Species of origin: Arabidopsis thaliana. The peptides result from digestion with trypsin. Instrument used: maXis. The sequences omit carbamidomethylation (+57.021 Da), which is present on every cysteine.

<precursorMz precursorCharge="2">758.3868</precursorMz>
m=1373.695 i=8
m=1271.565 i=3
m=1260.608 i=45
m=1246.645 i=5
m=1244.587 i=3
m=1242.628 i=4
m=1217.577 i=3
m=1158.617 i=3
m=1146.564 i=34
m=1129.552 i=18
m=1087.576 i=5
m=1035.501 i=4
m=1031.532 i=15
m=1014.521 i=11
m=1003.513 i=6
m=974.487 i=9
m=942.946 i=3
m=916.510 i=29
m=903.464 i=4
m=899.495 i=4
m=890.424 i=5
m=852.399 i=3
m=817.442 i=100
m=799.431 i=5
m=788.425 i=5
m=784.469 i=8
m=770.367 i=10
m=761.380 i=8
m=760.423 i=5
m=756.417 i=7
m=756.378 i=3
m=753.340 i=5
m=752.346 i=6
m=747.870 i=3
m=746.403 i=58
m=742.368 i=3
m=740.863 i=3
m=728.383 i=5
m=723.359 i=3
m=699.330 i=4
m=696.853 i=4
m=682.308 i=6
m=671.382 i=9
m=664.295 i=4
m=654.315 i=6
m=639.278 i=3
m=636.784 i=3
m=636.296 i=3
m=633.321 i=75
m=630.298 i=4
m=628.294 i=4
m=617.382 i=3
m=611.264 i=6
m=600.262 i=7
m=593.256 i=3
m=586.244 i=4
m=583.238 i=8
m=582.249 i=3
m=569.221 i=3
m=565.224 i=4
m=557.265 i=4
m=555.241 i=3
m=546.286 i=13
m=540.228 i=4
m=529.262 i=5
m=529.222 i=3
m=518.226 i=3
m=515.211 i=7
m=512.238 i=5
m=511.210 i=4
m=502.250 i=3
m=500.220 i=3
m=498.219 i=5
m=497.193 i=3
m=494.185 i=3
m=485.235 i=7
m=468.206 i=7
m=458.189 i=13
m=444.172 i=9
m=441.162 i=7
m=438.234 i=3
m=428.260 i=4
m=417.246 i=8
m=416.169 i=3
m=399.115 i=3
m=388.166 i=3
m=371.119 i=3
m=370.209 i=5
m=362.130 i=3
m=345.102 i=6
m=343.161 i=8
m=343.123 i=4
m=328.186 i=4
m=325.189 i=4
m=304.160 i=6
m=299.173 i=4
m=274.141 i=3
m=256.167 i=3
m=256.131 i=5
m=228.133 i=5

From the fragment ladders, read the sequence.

In neutral form, the 2+ precursor at m/z 758.3868 has a mass of 1514.759 Da.

The y ions, taken from the C-terminus, build up from water plus a proton (19.018):
y2 304.160: +285.142 = a gap that could be E + R, or V + W
y3 417.246: +113.086 = L/I
y4 546.286: +129.040 = E
y5 633.321: +87.035 = S
y6 746.403: +113.082 = L/I
y7 817.442: +71.039 = A
y8 916.510: +99.068 = V
y9 1031.532: +115.022 = D
y10 1146.564: +115.032 = D
y11 1260.608: +114.044 = N
y12 1373.695: +113.087 = L/I
Step from the final y ion to the whole peptide (MH+): 142.07 = a gap consistent with A + A

b series, N-terminal residue first, counted from a proton (1.007):
b(n) 256.167: +255.160 = a gap that could be R + V
b(n) 370.209: +114.042 = N
b(n) 485.235: +115.026 = D
b(n) 600.262: +115.027 = D
b(n) 699.330: +99.068 = V
b(n) 770.367: +71.037 = A

That gives [142.07]LNDDVALSEL[285.142]; these steps do not settle the rest. L = Leu or Ile.

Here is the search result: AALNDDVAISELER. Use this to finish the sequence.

Gap 142.07 -> AA (142.074)
Gap 285.142 -> ER (285.144)
Peptide mass: 1514.758 Da (calculated).

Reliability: 0.99
Ion assignments: 228.13 [int(LN)] | 256.17 [b3+] | 299.17 [int(ALN)] | 304.16 [y2+] | 343.16 [int(LND)] | 345.10 [int(NDD)] | 370.21 [b4+] | 417.25 [y3+] | 444.17 [int(NDDV)] | 458.19 [int(LNDD)] | 468.21 [b5-NH3+] | 485.24 [b5+] | 529.26 [y4-NH3+] | 546.29 [y4+] | 582.25 [b6-H2O+] | 583.24 [b6-NH3+] | 600.26 [b6+] | 633.32 [y5+] | 682.31 [b7-NH3+] | 699.33 [b7+] | 742.37 [a8+] | 746.40 [y6+] | 753.34 [b8-NH3+] | 770.37 [b8+] | 799.43 [y7-H2O+] | 817.44 [y7+] | 916.51 [y8+] | 1031.53 [y9+] | 1146.56 [y10+] | 1260.61 [y11+] | 1373.70 [y12+]
Probably co-isolated: GNSEYDPDFSAIADGDKEALR, charge 3, m/z 757.35; its peaks: 788.43 [y7+] | 974.49 [y9+] | 1087.58 [y10+] | 1158.62 [y11+]